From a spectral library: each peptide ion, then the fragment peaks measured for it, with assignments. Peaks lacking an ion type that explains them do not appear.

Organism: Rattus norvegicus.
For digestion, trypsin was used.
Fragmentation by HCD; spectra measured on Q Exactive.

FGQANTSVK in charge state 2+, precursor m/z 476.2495
BEGIN PEAKS
147.113 -> I=100 <y1>
177.102 -> I=35 <a2>
205.097 -> I=27 <b2>
246.181 -> I=41 <y2>
333.155 -> I=17 <b3>
333.214 -> I=21 <y3>
365.196 -> I=9 <y7-18(2+)>
434.260 -> I=17 <y4>
548.307 -> I=29 <y5>
619.340 -> I=62 <y6>
730.375 -> I=21 <y7-17>
747.399 -> I=26 <y7>
787.391 -> I=26 <y8-17>
804.422 -> I=81 <y8>
END PEAKS
Match confidence: confident

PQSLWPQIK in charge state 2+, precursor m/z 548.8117
BEGIN PEAKS
147.112 -> I=21 <y1>
159.092 -> I=22 <imm(W)>
173.129 -> I=4 <int(SL-28)>
198.124 -> I=29 <a2>
201.124 -> I=4 <int(SL)>
209.093 -> I=3 <b2-17>
216.098 -> I=4 <int(QS)>
226.119 -> I=100 <b2>
260.197 -> I=19 <y2>
295.142 -> I=7 <b3-18>
313.151 -> I=21 <b3>
339.203 -> I=18 <int(PQI)>
370.244 -> I=6 <y3-18>
387.202 -> I=4 <int(SLW)>
388.259 -> I=3 <y3>
398.238 -> I=5 <a4>
408.225 -> I=8 <b4-18>
426.233 -> I=11 <b4>
485.308 -> I=96 <y4>
540.302 -> I=4 <prec-17(2+)>
584.315 -> I=8 <a5>
612.314 -> I=13 <b5>
671.392 -> I=21 <y5>
784.470 -> I=10 <y6>
837.423 -> I=5 <b7>
871.502 -> I=54 <y7>
982.539 -> I=15 <y8-17>
999.559 -> I=14 <y8>
END PEAKS
Match confidence: confident

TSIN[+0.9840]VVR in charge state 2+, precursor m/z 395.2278
BEGIN PEAKS
158.092 -> I=18 <y1-17>
161.092 -> I=41 <a2>
171.076 -> I=13 <b2-18>
175.119 -> I=76 <y1>
189.087 -> I=30 <b2>
257.161 -> I=9 <y2-17>
274.188 -> I=15 <y2>
373.254 -> I=42 <y3>
471.256 -> I=11 <y4-17>
488.282 -> I=100 <y4>
601.367 -> I=46 <y5>
688.394 -> I=17 <y6>
END PEAKS
Match confidence: confident